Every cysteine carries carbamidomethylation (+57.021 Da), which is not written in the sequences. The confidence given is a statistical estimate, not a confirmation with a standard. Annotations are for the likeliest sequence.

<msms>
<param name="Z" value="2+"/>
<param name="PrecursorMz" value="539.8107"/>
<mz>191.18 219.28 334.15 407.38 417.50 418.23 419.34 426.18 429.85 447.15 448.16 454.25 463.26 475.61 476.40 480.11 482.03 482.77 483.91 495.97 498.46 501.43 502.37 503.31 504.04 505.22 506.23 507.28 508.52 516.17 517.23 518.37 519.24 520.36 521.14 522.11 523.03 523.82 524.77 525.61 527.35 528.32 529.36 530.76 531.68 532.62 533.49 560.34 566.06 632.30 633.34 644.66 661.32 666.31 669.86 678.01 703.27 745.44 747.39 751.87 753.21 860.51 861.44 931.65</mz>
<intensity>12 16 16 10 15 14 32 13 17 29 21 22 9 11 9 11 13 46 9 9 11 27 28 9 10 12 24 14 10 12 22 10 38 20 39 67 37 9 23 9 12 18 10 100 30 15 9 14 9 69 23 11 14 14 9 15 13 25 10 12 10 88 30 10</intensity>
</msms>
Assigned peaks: y4 at 418.23 | y5 at 519.24 | y6 at 632.30 | y7 at 745.44 | y8 at 860.51 | y9 at 931.65 | b3 at 334.15 | b4 at 447.15 | b5 at 560.34 | b6 at 661.32 | parent-H2O^2 at 530.76 | y6 M+1 at 633.34 | y8 M+1 at 861.44
Candidate: FADIITALSK
Confidence in the match: secure
Could also be: none
PTMs: none; Elemental formula: C50H83N11O15; Calculated mass: 1077.6070 Da; Share of listed intensity explained: 35%; Cleavages seen: 6 of 9; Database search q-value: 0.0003; Measured neutral mass: 1077.607 Da; Residues the ladder does not order: A7-K10

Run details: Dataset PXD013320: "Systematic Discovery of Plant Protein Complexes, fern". Derived from Ceratopteris richardii. Conditions of this sample: run type: fraction series; material: frond extract; extract: native extract, size exclusion chromatography. Digestion protease: trypsin. The mass spectrometer used for acquisition was Orbitrap Fusion. Fragment masses are of low resolution, good to about 0.5 m/z.